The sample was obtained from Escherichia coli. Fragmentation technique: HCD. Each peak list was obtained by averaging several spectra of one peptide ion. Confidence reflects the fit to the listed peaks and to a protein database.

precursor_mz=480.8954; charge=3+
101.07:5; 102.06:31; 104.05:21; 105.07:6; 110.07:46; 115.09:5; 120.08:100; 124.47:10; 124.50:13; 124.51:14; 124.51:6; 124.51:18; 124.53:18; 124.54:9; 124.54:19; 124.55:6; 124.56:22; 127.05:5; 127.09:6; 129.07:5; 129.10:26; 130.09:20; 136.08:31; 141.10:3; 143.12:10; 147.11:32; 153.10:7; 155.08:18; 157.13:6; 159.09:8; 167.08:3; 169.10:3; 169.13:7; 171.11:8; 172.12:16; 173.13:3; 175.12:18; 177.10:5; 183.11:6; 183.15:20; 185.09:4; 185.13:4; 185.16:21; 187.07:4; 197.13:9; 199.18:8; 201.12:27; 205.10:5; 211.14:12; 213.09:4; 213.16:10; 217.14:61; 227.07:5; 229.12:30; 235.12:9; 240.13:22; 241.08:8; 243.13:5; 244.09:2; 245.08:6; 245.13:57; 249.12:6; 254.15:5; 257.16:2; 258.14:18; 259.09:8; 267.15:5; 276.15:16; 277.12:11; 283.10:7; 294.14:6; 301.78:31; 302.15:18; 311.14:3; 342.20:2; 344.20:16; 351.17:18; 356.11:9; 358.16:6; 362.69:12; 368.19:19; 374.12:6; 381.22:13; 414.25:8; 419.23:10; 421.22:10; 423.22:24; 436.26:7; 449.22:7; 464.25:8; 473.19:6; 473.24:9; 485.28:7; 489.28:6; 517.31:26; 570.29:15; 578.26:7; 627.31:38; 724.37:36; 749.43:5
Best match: MLVEEDPGFFEK
Confidence in the match: confident
PTMs: none; Elemental formula: C66H97N13O21S; Protein: Carbonic anhydrase 2 (can, P61517); Location: 17-28; Species: Escherichia coli
Ions assigned: imm E 102.06, imm M 104.05, imm F 120.08, y1-H2O 129.10, y1-NH3 130.09, y1 147.11, a2 217.14, b2 245.13, y2-H2O 258.14, y2 276.15, internal PGF 302.15, internal LVE 342.20, b3 344.20, internal EED-H2O 356.11, internal VEE 358.16, y6 2+ 362.69, internal EED 374.12, y3 423.22, internal PGFF 449.22, internal VEED 473.19, b4 473.24, y4 570.29, internal PGFFE 578.26, y5 627.31, y6 724.37